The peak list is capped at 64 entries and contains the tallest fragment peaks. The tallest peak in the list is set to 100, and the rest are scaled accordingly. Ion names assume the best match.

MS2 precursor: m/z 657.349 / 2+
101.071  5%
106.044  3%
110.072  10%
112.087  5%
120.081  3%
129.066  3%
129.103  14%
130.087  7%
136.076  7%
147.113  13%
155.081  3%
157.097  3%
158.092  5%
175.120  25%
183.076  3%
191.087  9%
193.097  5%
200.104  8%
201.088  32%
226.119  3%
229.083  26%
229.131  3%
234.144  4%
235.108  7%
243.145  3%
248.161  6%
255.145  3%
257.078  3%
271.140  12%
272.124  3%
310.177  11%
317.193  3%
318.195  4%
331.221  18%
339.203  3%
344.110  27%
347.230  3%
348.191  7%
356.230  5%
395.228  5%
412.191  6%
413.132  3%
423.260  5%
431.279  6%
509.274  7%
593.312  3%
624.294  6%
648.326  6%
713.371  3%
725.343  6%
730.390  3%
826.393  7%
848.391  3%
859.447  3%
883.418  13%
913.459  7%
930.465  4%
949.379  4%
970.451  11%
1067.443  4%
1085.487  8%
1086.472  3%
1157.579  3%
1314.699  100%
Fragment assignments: 175.120 -> y1, 331.221 -> y2, 271.140 -> b4, 200.104 -> b3, 913.459 -> y9-NH3, 112.087 -> R-NH3 immonium, 101.071 -> a2, 158.092 -> y1-NH3, 930.465 -> y9, 730.390 -> y7, 859.447 -> y8, 243.145 -> a4, 713.371 -> y7-NH3, 129.066 -> b2, 593.312 -> y12++
Sequence: AGAALAEAAAADRR
Confidence: 0.99
Alternatives: n/a
Mods: none
Molecular formula: C53H92N20O19
Calculated mass: 1312.6848 Da
Intensity explained: 19%
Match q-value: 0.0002
From protein: Acylamidase (aam1, A0ABY3YVD4)
Position in protein: 68-81
Precursor neutral mass: 1312.683 Da

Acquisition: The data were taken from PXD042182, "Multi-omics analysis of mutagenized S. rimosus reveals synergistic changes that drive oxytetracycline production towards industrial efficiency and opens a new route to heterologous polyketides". The sample is from Streptomyces rimosus subsp. rimosus. Recorded for this sample: material: cells. The enzyme used for digestion was trypsin. MS used: Q Exactive HF. Fragment m/z values are singly charged equivalents where a charge could be assigned, and as recorded otherwise.